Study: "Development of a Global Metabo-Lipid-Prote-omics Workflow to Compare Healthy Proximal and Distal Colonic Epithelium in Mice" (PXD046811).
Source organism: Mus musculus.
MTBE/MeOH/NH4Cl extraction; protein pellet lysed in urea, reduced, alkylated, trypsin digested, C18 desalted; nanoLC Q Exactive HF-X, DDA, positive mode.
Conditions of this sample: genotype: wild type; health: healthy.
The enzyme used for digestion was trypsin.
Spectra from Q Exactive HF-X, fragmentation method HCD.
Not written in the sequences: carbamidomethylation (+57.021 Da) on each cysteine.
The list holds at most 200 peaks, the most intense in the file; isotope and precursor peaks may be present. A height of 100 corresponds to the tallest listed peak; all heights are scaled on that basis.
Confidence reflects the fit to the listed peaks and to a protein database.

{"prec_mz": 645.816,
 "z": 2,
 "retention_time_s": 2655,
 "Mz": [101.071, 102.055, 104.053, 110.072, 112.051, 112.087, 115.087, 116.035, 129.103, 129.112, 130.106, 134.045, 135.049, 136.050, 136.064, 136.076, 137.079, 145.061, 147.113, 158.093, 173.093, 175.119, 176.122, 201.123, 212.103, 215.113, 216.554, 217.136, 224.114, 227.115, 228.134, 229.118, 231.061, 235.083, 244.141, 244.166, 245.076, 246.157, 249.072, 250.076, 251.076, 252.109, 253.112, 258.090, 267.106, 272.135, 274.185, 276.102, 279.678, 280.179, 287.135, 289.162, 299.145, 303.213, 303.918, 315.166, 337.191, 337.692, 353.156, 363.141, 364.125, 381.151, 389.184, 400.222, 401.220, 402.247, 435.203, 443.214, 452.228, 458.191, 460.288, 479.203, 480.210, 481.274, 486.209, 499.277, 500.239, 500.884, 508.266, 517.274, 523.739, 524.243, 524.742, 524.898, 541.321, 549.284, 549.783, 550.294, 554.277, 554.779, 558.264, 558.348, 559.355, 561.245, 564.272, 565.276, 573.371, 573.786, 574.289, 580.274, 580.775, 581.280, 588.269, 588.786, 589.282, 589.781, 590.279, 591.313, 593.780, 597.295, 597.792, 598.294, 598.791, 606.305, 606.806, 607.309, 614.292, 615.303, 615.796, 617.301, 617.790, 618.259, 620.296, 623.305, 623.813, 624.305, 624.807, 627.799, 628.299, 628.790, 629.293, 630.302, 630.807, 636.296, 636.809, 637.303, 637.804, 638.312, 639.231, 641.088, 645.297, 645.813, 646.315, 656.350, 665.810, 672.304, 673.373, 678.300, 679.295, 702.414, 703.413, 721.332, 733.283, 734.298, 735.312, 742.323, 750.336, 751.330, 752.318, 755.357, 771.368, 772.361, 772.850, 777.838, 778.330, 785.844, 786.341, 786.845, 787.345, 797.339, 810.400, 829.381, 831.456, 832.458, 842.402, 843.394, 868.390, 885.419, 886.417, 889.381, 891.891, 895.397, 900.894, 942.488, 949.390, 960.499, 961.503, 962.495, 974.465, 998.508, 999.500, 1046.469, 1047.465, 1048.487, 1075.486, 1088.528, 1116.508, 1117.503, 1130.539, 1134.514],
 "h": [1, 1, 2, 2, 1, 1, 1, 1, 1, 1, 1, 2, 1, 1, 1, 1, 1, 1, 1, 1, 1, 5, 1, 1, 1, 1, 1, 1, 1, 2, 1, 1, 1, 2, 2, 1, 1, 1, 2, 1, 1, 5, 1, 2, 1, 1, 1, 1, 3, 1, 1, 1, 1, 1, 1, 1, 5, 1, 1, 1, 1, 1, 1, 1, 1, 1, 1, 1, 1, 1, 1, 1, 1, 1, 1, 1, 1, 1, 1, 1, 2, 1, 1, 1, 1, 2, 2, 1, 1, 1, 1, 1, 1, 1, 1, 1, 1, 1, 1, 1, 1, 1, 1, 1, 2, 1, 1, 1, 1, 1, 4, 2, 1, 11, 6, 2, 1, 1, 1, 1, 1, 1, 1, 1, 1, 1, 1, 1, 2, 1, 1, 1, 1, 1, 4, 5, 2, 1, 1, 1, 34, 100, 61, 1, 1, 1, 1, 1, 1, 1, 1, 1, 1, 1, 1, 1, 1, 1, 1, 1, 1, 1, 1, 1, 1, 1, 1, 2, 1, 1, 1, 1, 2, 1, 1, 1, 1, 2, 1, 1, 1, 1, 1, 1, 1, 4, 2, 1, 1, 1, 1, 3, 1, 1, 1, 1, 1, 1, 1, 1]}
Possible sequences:
1. GSMLNDDRLNR: 0.99
Chemical formula: C50H87N19O19S; Theoretical neutral mass: 1289.6146 Da; Intensity explained: 56%; Cleavages seen: 9 of 10; Precursor neutral mass: 1289.617 Da
Labelled peaks: 645.813 -> parent 2+ | 646.315 -> parent 2+ isotope | 637.303 -> parent-NH3 2+ | 175.119 -> y1 | 337.191 -> y5 2+ | 636.809 -> parent-H2O 2+ | 637.804 -> parent-NH3 2+ isotope | 885.419 -> y7-NH3 | 258.090 -> b3-H2O | 104.053 -> imm M | 558.348 -> y4 | 1116.508 -> b10 | 276.102 -> b3 | 402.247 -> y3 | 998.508 -> y8-NH3 | 337.692 -> y5 2+ isotope | 1117.503 -> b10 isotope | 112.087 -> imm R-NH3 | 673.373 -> y5 | 158.093 -> y1-NH3 | 733.283 -> b7 | 886.417 -> y7-NH3 isotope | 617.301 -> y10 2+ | 289.162 -> y2 | 771.368 -> y6-NH3 | 508.266 -> y8 2+ | 541.321 -> y4-NH3 | 656.350 -> y5-NH3 | 389.184 -> b4 | 573.786 -> y9 2+ | 618.259 -> b6 | 889.381 -> b8 | 272.135 -> y2-NH3 | 565.276 -> y9-NH3 2+ | 129.112 -> imm R | 176.122 -> y1 isotope | 145.061 -> b2 | 559.355 -> y4 isotope | 574.289 -> y9 2+ isotope | 443.214 -> y7-NH3 2+ | 486.209 -> b5-NH3 | 458.191 -> internal LNDD